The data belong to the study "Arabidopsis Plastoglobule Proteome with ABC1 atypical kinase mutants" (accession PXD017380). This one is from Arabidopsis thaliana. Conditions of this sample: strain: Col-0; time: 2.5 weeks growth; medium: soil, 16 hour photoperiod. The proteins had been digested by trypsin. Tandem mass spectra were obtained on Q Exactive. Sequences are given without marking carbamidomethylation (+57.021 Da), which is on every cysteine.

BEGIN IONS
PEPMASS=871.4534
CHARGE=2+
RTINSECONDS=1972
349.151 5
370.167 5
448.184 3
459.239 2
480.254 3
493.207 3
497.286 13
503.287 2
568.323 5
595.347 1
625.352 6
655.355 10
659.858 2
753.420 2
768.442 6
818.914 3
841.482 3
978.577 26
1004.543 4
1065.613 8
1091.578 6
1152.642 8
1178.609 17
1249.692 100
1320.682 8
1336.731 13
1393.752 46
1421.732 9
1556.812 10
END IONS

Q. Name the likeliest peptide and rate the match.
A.
* NAYGSPSSPLLSAPPQR, 99%

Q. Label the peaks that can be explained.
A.
- 349.151: b3+
- 480.254: y4-NH3+
- 493.207: b5+
- 497.286: y4+
- 568.323: y5+
- 595.347: internal-PSSPLL
- 625.352: y12++
- 655.355: y6+
- 659.858: y13-H2O++
- 768.442: y7+
- 978.577: y9+
- 1065.613: y10+
- 1152.642: y11+
- 1249.692: y12+
- 1336.731: y13+
- 1393.752: y14+
- 1556.812: y15+

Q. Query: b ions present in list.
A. b3 and b5.